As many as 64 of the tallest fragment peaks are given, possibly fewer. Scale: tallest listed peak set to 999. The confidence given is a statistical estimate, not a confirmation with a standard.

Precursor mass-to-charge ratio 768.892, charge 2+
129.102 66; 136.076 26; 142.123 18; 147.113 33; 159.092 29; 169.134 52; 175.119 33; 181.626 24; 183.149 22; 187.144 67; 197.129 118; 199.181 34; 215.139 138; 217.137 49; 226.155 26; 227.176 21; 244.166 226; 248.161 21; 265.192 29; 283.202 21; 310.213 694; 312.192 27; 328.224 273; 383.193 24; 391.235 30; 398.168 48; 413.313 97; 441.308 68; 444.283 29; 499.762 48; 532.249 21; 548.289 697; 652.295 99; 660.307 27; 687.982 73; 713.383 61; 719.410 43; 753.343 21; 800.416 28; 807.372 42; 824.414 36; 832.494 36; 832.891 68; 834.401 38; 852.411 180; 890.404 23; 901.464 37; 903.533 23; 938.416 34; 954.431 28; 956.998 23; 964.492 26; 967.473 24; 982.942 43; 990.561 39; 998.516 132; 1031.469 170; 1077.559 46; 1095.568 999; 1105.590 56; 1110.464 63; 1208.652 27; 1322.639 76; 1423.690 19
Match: ITGC[+57.0215]DSAINLTFPK
Conf.: 99%
Molecular formula: C67H109N17O22S; Calculated mass: 1535.7654 Da; Backbone bonds with an ion: 10 of 13; Species: Cricetulus griseus; Stretches of unproven order: G3-C4, N9-T11
Interpreted peaks: 147.11 -> y(1) | 244.17 -> y(2) | 391.24 -> y(3) | 719.41 -> y(6) | 832.49 -> y(7) | 903.53 -> y(8) | 990.56 -> y(9) | 1105.59 -> y(10) | 1322.64 -> y(12) | 1423.69 -> y(13) | 215.14 -> b(2) | 129.10 -> y(1)-H2O | 226.16 -> y(2)-H2O | 197.13 -> b(2)-H2O | 187.14 -> a(2)
Another precursor seems to contribute: LTLLPPTSPGDTVPK, charge 2, m/z 768.44; its peaks: 328.22 -> b(3) | 441.31 -> b(4) | 444.28 -> y(4) | 713.38 -> y(7) | 800.42 -> y(8) | 901.46 -> y(9) | 998.52 -> y(10) | 1095.57 -> y(11) | 1208.65 -> y(12)

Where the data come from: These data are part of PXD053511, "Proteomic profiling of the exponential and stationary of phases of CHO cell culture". Organism: Cricetulus griseus. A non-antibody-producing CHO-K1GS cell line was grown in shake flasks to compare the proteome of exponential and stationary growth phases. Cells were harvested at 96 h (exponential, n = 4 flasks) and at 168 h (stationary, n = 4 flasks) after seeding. Conditions of this sample: strain: CHO-K1GS (non-antibody producing); material: cell pellet; medium: CD FortiCHO with 4 mM L-glutamine; treatment: cycloheximide before harvest; dose: 100 µg/ml for 5 min; time: 96 h (exponential phase). Digestion: trypsin. Instrument: Orbitrap Eclipse (fragmentation by HCD).